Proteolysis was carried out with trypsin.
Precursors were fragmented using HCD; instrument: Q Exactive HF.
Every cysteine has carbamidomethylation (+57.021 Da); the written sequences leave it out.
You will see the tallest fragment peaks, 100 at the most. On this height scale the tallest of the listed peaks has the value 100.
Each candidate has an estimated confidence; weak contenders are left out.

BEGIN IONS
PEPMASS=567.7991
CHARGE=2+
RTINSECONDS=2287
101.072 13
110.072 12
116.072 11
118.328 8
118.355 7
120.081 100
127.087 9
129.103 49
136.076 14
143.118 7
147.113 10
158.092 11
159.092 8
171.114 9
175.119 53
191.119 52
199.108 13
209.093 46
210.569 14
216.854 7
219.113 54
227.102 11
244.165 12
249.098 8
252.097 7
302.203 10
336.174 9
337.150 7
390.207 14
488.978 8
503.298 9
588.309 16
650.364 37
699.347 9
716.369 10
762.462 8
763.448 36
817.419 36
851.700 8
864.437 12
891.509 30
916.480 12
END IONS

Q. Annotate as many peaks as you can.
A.
y1 +R 175.119
y5 588.309
y6 +Q 716.369
y7 +T 817.419
y8 +V 916.480
b2 +AF 219.113
y1-17 158.092
y6-17 699.347
a2 191.119
imm(Q) 101.072
imm(F) 120.081

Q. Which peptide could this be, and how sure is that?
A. AFVTQALNDR - very strong

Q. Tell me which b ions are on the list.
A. b2.

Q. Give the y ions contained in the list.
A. y1, y5, y6, y7 and y8.